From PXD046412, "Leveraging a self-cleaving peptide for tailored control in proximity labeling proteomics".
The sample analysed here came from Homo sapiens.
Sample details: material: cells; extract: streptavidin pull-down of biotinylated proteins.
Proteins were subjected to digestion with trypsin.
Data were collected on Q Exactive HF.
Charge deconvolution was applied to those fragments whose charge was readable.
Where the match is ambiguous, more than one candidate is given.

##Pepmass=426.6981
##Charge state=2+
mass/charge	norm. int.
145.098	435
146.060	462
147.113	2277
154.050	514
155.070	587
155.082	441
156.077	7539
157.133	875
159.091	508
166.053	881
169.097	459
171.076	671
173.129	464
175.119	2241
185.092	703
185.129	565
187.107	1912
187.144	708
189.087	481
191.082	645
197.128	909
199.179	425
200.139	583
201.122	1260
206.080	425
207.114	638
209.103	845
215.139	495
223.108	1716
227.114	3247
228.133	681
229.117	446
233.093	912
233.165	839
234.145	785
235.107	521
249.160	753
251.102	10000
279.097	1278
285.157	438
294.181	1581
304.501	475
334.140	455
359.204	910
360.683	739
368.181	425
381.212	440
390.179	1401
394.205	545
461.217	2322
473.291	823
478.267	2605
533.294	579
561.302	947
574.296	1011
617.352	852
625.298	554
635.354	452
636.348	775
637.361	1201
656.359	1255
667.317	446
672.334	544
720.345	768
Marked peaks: 156.077 (y1); 227.114 (y2); 390.179 (y3); 461.217 (y4); 574.296 (y5); 279.097 (b2); 209.103 (y2-H2O); 251.102 (a2)
Top hit: DYIAYAH
Conf.: 98%
Molecular formula: C40H53N9O12; Calculated monoisotopic mass: 851.3814 Da; Error: +0.3 ppm; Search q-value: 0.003; Protein: DNA replication licensing factor MCM4 (MCM4, P33991); Species: Homo sapiens; Peptide ends: one end was not made by the enzyme; Order taken from the database: D1-Y2